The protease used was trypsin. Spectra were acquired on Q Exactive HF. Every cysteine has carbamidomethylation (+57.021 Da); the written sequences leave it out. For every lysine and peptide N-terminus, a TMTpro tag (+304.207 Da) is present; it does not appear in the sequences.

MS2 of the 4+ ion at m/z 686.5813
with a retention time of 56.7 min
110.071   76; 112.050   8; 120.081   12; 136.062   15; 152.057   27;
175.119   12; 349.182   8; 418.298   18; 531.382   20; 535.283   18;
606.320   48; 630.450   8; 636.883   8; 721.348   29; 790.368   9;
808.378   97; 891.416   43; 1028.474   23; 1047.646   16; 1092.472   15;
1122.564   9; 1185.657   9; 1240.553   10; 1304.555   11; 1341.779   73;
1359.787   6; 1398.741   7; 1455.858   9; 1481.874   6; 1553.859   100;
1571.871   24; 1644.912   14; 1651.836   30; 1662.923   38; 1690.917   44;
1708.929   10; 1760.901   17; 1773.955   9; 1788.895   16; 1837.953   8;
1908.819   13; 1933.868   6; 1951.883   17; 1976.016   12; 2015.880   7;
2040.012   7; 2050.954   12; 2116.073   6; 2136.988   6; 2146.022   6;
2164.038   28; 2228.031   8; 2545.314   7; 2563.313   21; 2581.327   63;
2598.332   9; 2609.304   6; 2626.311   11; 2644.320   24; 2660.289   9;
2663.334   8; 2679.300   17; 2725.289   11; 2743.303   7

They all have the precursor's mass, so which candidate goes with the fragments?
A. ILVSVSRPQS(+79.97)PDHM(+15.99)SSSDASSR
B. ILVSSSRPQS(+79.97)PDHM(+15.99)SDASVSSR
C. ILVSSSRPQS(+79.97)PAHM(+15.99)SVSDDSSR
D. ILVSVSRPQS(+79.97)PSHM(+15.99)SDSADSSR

The answer is ILVSSSRPQS(+79.97)PDHM(+15.99)SDASVSSR, option B. Matching the b and y ions to the spectrum gives 5 for A, 15 for B, 8 for C and 5 for D.

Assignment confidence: near certain
Fragment annotation: 1553.859 = b12-98; 808.378 = y8; 110.071 = H immonium; 1341.779 = b10-98; 606.320 = y6; 1690.917 = b13-98; 891.416 = y9-64; 1651.836 = b12; 721.348 = y7; 1028.474 = y10-64; 531.382 = b2; 535.283 = y5; 418.298 = b1; 1760.901 = a13; 1788.895 = b13; 1047.646 = b7; 1092.472 = y10; 175.119 = y1; 1304.555 = y12; 1240.553 = y12-64; 790.368 = y8-18; 630.450 = b3; 1837.953 = b14-98; 349.182 = y3; 2228.031 = y21-98; 636.883 = b9^2+; 2015.880 = y19-98; 2743.303 = parent; 2040.012 = b16-98